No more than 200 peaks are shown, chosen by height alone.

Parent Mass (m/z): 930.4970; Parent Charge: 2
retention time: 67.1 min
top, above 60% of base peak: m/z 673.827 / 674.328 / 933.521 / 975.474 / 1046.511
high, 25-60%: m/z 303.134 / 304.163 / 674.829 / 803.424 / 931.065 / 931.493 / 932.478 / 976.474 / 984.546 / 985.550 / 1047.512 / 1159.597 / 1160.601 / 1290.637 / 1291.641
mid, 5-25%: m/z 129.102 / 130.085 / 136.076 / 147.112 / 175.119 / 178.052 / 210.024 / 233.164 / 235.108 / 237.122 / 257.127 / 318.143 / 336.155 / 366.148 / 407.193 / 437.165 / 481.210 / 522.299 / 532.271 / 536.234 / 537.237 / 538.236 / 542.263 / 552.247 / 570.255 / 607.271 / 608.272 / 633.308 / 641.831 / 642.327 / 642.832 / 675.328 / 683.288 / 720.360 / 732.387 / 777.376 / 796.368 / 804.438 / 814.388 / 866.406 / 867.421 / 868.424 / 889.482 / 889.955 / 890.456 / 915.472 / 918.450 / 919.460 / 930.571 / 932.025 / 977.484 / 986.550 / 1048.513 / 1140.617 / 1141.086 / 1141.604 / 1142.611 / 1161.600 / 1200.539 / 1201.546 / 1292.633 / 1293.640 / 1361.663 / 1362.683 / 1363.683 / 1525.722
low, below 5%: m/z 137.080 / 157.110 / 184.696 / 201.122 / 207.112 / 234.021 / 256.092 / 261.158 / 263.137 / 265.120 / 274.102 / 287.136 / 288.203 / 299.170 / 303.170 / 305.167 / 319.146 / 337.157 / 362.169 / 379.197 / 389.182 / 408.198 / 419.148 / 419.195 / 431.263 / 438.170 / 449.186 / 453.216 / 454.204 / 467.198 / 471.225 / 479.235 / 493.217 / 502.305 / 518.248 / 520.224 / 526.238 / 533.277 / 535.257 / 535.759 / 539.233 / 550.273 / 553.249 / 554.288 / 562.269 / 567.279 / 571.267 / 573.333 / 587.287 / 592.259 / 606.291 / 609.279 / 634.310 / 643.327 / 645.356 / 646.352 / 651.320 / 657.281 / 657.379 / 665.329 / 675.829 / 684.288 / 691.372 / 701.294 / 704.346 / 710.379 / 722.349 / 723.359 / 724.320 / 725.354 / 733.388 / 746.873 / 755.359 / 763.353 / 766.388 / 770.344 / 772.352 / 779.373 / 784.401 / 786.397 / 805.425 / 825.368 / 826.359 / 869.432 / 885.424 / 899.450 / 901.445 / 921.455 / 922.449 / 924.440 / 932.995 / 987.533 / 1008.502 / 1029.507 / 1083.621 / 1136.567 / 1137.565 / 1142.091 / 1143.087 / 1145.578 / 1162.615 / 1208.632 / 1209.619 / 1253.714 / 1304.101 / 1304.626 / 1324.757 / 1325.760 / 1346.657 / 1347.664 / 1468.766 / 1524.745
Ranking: {"(+43.01)-ETYVALGVPGASVAAGVQK": 0.40}
Observed mass: 1858.979 Da
Peak annotations:
- 147.112: y_1 +K
- 431.263: y_4 +GVQ
- 573.333: y_6 +AA
- 984.546: y_11
- 1083.621: y_12 +V
- 1140.617: y_13 +G
- 1253.714: y_14 +L
- 1324.757: y_15 +A
- 274.102: b_2 +(+43.01)-ET
- 437.165: b_3 +Y
- 536.234: b_4 +V
- 607.271: b_5 +A
- 720.360: b_6 +L
- 777.376: b_7 +G
- 129.102: y_1-H2O
- 130.085: y_1-NH3
- 256.092: b_2-H2O
- 419.148: b_3-H2O
- 136.076: immonium Y
- 137.080: immonium Y M+1
- 438.170: b_3 M+1
- 537.237: b_4 M+1
- 608.272: b_5 M+1
- 609.279: b_5 M+2
- 985.550: y_11 M+1
- 986.550: y_11 M+2
- 1325.760: y_15 M+1

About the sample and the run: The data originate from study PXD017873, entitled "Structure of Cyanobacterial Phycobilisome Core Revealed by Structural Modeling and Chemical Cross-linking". The sample is from Synechocystis sp. PCC 6803 substr. GT-S. Phycobilisome core was cross-linked with BS3-H12/D12 (10-, 50- or 100-fold excess), quenched with Tris, desalted and acetone precipitated. It was reduced with TCEP, alkylated with iodoacetamide and digested with Lys-C and trypsin, then analysed by LC-MS/MS on a Q Exactive HF. Sample details: treatment: BS3 chemical cross-linking. Protein cleavage by trypsin. Note that the instrument was Q Exactive HF.